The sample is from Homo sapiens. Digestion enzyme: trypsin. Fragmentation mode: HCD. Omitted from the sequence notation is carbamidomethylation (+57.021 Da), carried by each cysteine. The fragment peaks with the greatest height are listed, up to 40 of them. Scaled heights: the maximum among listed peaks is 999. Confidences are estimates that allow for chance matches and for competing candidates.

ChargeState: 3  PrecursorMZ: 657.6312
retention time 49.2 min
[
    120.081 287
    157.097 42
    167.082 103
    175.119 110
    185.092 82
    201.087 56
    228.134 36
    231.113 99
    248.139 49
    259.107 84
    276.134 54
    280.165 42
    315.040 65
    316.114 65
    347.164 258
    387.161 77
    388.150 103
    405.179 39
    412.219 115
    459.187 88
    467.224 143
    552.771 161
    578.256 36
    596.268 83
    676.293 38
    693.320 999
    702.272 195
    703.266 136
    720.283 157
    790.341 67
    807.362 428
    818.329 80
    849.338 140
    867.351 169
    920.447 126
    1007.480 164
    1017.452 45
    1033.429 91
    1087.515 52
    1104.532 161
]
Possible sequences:
  QFEAEDFPSLNPEYER | secure, 99%
Elemental formula: C88H123N21O31
Monoisotopic mass: 1969.8694 Da
Precursor mass error: +1.2 ppm
Matched intensity: 90%
Bonds covered: 11 of 15
From protein: Vasculin (GPBP1, Q86WP2)
Location: 131-146
Precursor neutral mass: 1969.872 Da
Residues whose order the peaks leave open: Q1-F2, A4-D6, Y14-E15
Marked peaks: 120.081 immonium F, 157.097 int(PS-28), 167.082 int(PS-18), 175.119 y1, 185.092 int(PS), 201.087 int(EA), 228.134 int(LN), 248.139 a2, 259.107 b2-17, 276.134 b2, 316.114 int(AED), 347.164 y5(2+), 388.150 b3-17, 405.179 b3, 412.219 int(PSLN), 459.187 b4-17, 467.224 y3, 552.771 y9(2+), 578.256 y4-18, 596.268 y4, 676.293 y5-17, 693.320 y5, 702.272 b6-18, 720.283 b6, 790.341 y6-17, 807.362 y6, 849.338 b7-18, 867.351 b7, 920.447 y7, 1007.480 y8, 1033.429 b9-18, 1087.515 y9-17, 1104.532 y9